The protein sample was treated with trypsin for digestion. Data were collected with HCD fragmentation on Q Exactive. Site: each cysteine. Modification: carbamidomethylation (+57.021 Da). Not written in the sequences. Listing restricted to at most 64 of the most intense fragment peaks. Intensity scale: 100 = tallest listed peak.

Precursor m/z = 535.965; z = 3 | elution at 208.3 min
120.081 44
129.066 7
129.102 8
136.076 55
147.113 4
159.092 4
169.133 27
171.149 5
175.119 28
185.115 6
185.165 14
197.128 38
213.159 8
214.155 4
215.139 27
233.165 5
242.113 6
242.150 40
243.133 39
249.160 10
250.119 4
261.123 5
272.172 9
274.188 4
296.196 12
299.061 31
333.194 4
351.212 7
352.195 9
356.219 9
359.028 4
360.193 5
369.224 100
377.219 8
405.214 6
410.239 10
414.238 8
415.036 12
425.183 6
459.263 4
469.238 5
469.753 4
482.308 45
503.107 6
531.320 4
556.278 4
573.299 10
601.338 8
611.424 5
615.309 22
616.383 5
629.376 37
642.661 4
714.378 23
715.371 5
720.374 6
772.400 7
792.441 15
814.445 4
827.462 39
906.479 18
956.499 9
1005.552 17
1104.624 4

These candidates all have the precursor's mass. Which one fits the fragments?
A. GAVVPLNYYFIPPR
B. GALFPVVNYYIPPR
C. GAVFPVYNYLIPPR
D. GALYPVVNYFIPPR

GALYPVVNYFIPPR (D). Matched b and y ions by option: 9 for A, 7 for B, 6 for C and 15 for D.

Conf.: secure, 99%
Identified fragments:
- y1 +R, 175.12
- y2 +P, 272.17
- y3 +P, 369.22
- y3²⁺, 185.12
- y4 +I, 482.31
- y5 +F, 629.38
- y6 +Y, 792.44
- y7 +N, 906.48
- y8 +V, 1005.55
- y9 +V, 1104.62
- b2 +GA, 129.07
- b3 +L, 242.15
- b4 +Y, 405.21
- b6 +PV, 601.34
- b8 +VN, 814.45
- y3-H2O, 351.21
- y3-NH3, 352.20
- a3, 214.16
- a4, 377.22
- int. PV-CO, 169.13
- int. PV, 197.13
- int. YP, 261.12
- int. PVV, 296.20
- int. YPV, 360.19
- int. PVVN, 410.24
- int. NYF, 425.18
- int. YPVV, 459.26
- int. PVVNY, 573.30
- int. PVVNYF, 720.37
- imm F, 120.08
- imm Y, 136.08